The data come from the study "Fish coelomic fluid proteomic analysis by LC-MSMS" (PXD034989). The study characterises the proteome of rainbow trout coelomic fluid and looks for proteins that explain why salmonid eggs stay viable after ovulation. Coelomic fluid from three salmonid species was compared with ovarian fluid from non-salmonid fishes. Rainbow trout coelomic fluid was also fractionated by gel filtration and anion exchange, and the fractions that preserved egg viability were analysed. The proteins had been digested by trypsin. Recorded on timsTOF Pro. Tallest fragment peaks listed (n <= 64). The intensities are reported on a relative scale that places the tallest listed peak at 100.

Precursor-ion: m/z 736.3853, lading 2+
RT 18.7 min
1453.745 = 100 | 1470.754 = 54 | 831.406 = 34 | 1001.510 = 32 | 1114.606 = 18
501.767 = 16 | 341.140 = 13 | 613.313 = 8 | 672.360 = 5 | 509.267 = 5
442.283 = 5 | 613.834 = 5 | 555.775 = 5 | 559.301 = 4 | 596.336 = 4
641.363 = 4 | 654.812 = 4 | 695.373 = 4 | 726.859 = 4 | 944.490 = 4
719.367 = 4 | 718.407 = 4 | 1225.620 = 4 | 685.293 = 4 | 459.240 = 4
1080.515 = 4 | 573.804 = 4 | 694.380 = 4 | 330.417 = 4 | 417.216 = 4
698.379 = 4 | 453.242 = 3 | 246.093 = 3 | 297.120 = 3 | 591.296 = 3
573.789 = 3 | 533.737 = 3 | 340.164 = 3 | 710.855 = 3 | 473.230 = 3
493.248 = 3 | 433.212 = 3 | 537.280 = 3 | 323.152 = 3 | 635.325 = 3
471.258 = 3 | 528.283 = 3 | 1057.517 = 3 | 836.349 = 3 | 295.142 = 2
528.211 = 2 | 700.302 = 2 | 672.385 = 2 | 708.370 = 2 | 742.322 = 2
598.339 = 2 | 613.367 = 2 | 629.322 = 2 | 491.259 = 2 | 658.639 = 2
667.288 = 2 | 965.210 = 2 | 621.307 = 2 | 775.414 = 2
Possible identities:
1. QTQIGIGQHQAYK	very strong
Modified residues: none | Molecular formula: C64H102N20O20 | Calculated mass: 1470.7579 Da | Error: -1.3 ppm | Observed mass: 1470.756 Da | Order not fixed by the main ion series: T2-Q3, Q8-H9, Q10-K13
Peaks accounted for: 831.406 (y7); 1001.510 (y9); 1114.606 (y10); 341.140 (b3-NH3); 613.313 (y11-NH3(2+)); 672.360 (y12(2+)); 509.267 (y4); 641.363 (b6); 654.812 (b12-NH3(2+)); 944.490 (y8); 1225.620 (y11-NH3); 698.379 (b7); 453.242 (b4-H2O); 340.164 (b3-H2O); 537.280 (b10-H2O(2+)); 471.258 (b4); 528.283 (b5); 613.367 (a6); 491.259 (y4-H2O)